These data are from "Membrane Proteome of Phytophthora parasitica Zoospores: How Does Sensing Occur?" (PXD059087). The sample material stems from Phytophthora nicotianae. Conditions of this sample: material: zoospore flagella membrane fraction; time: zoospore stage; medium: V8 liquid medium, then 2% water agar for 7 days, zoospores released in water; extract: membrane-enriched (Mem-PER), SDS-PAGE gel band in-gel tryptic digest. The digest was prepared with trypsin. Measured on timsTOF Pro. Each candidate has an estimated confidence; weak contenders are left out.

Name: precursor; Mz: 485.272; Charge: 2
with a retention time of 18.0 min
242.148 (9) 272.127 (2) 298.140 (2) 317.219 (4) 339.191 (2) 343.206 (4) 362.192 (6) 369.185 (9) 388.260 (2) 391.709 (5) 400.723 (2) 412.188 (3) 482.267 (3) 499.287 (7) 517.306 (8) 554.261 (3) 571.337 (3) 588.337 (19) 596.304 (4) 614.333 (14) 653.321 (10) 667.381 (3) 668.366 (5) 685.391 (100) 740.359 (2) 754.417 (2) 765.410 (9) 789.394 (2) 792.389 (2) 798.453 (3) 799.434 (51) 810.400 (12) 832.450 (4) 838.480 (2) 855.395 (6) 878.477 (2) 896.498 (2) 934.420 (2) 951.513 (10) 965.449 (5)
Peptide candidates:
1. GLNPAQ[Deamidated]AIGK	98%
PTMs: deamidation on Q6
Formula: C42H72N12O14
Explained intensity: 60%
Cleavages seen: 6 of 9
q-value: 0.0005
Observed mass: 968.529 Da
Peaks accounted for:
242.148 (9) [?] 272.127 (2) [AQ[Deamidated]A internal] 298.140 (2) [PAQ[Deamidated] internal] 317.219 (4) [y3] 339.191 (2) [?] 343.206 (4) [?] 362.192 (6) [?] 369.185 (9) [?] 388.260 (2) [y4] 391.709 (5) [y8-NH3++] 400.723 (2) [?] 412.188 (3) [?] 482.267 (3) [?] 499.287 (7) [?] 517.306 (8) [y5] 554.261 (3) [?] 571.337 (3) [?] 588.337 (19) [y6] 596.304 (4) [?] 614.333 (14) [?] 653.321 (10) [b7] 667.381 (3) [?] 668.366 (5) [y7-NH3] 685.391 (100) [y7] 740.359 (2) [?] 754.417 (2) [?] 765.410 (9) [?] 789.394 (2) [?] 792.389 (2) [?] 798.453 (3) [?] 799.434 (51) [y8] 810.400 (12) [?] 832.450 (4) [?] 838.480 (2) [?] 855.395 (6) [?] 878.477 (2) [?] 896.498 (2) [?] 934.420 (2) [?] 951.513 (10) [?] 965.449 (5) [?]